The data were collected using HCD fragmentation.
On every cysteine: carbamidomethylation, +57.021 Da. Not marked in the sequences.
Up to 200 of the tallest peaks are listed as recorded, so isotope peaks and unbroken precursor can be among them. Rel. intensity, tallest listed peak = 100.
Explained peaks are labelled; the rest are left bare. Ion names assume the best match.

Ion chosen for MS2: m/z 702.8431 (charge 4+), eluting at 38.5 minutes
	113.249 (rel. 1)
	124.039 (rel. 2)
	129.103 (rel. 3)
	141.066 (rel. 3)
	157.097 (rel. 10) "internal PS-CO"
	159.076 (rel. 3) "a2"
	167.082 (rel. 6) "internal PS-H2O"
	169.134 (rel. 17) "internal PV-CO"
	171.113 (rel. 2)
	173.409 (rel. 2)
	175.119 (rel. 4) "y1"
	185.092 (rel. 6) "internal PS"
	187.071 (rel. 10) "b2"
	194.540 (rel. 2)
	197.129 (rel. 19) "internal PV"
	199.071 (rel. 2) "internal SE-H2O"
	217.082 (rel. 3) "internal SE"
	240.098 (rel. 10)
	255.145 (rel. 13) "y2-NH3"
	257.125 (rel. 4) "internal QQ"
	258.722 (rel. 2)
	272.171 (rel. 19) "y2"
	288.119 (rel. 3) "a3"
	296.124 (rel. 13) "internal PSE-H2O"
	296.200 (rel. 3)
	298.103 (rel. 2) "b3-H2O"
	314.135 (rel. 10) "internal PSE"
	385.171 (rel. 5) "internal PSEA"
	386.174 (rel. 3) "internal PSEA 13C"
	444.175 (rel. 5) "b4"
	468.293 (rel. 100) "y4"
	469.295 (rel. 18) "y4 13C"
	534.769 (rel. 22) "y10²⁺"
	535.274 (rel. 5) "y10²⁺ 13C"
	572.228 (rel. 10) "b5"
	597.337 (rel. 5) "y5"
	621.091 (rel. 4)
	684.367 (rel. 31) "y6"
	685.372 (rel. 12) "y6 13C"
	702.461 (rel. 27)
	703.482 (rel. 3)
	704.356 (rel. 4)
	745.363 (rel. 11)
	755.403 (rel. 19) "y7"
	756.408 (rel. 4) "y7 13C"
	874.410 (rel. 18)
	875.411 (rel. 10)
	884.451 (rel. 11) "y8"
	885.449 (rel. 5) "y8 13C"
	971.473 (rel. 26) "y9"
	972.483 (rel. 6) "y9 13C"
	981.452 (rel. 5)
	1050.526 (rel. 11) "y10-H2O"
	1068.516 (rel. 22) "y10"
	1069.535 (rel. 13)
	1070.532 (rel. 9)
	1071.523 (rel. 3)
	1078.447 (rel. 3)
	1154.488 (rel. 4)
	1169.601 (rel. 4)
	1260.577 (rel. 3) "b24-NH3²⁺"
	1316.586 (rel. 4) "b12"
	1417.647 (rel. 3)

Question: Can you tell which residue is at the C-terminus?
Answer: That is arginine (R).

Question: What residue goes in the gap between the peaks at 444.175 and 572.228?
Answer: The gap equals 128.053 and corresponds to glutamine (Q), which has a residue mass of 128.059.

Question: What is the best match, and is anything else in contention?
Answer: GEEQQPPHEANVEPVVPSEASEPVPR
Match probability: 99%